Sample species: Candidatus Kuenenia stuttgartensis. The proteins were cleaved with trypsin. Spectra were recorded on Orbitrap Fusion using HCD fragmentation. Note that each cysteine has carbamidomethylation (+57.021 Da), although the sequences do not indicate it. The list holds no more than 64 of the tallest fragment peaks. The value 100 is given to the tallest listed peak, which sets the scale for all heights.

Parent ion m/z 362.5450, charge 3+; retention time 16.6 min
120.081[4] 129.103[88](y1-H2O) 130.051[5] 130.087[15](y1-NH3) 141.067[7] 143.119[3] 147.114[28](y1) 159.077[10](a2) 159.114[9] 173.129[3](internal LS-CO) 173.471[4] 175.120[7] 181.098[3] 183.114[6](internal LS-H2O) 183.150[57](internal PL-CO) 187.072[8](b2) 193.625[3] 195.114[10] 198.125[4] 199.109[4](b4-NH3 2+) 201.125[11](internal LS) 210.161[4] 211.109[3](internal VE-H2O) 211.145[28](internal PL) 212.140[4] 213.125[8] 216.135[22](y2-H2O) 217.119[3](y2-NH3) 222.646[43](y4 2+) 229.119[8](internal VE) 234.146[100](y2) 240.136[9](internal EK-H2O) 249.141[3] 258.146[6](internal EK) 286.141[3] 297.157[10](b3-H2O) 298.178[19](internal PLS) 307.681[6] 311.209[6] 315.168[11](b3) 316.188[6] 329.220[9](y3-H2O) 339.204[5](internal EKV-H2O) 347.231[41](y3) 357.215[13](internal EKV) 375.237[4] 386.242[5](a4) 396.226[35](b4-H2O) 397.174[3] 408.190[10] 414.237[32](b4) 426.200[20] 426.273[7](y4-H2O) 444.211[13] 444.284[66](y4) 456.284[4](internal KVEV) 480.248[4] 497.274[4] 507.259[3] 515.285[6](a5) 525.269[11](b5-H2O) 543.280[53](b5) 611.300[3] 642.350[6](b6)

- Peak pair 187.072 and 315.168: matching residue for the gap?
  The separation is 128.096, consistent with lysine (K) at residue mass 128.095.

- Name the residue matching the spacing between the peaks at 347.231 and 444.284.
  Between the peaks lies a gap of 97.053, matching proline (P), for which the residue mass is 97.053.

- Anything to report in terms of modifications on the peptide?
  No reportable modification.

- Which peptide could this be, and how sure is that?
  GEKVEVPLSK (confidence 0.99)